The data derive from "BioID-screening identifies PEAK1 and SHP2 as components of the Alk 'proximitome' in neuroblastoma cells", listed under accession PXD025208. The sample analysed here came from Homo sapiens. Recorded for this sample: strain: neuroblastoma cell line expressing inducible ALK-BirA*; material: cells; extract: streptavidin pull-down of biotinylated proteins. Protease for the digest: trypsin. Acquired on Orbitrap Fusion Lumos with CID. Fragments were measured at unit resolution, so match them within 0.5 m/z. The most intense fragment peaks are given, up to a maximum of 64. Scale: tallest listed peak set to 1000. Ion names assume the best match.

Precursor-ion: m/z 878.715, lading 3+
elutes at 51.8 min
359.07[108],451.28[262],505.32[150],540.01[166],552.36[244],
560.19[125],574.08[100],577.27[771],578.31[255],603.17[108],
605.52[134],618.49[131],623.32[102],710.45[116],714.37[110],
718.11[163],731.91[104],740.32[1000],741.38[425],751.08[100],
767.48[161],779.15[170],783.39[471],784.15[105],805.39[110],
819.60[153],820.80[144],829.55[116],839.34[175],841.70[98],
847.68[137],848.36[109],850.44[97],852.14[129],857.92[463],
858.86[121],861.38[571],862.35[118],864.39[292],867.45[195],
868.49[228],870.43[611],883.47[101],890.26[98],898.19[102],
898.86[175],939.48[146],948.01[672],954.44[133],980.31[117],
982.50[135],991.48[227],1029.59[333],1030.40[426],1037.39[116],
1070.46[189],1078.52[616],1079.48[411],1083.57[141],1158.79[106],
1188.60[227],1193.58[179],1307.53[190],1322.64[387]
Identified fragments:
y6: 577.27
y7: 740.32
y8: 839.34
y9: 954.44
y14^2: 779.15
b2: 505.32
b5: 864.39
b7: 1078.52
b8: 1193.58
b9: 1322.64
b11^2: 783.39
b13^2: 898.86
b14^2: 948.01
b15^2: 1029.59
b18^2: 1158.79
y6-NH3: 560.19
y6 isotope: 578.31
y7 isotope: 741.38
b7 isotope: 1079.48
What it could be:
- [TMTpro]-SIDDEDVDENEDDVYGNSSGR	90%
Mods: a TMTpro tag on the N-terminus
Theoretical neutral mass: 2633.1173 Da
Matched intensity: 47%
Cleavages seen: 11 of 20
Order taken from the database: S1-I2, D3-E5, D6-V7, N10-E11, G16-S18, S19-R21